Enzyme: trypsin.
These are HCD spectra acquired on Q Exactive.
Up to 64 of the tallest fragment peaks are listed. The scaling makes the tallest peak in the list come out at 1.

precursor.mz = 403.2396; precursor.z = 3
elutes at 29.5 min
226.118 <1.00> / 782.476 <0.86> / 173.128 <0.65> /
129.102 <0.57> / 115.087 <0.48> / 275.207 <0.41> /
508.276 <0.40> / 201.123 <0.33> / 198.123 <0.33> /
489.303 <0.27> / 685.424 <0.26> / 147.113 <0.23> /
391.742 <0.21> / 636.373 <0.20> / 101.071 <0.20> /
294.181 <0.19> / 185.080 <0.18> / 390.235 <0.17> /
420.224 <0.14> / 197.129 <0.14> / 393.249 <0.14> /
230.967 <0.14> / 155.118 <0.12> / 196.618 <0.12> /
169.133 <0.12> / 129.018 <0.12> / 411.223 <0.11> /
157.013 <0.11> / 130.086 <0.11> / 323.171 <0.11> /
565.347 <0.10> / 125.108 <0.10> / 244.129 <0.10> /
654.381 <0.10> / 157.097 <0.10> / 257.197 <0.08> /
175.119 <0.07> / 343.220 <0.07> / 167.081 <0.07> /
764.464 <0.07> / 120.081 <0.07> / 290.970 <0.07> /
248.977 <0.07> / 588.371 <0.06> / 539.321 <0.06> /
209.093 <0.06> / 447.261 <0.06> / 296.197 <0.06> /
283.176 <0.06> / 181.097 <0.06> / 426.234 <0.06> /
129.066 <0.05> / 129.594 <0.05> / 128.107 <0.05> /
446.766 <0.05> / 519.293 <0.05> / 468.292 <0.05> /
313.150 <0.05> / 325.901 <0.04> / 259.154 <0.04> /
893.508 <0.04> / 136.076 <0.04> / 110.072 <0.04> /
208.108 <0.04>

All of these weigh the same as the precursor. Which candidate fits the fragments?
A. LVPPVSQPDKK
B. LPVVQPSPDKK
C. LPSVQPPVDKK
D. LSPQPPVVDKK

Option D.

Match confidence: 0.99
Annotated peaks: 782.48: y7 | 173.13: a2 | 129.10: y1-H2O | 275.21: y2 | 508.28: internal PPVVD | 201.12: b2 | 489.30: y4 | 685.42: y6 | 147.11: y1 | 391.74: y7++ | 636.37: internal PPVVDK | 101.07: imm Q | 294.18: internal PPV | 390.24: y3 | 420.22: internal PQPP | 393.25: internal PPVV | 411.22: internal PVVD | 130.09: y1-NH3 | 323.17: internal PQP | 257.20: y2-H2O | 343.22: y6++ | 764.46: y7-H2O | 588.37: y5 | 539.32: internal PVVDK | 447.26: y8-NH3++ | 296.20: internal PVV | 426.23: b4 | 129.59: y2-NH3++ | 446.77: y8-H2O++ | 519.29: internal PQPPV | 313.15: internal SPQ | 893.51: y8-NH3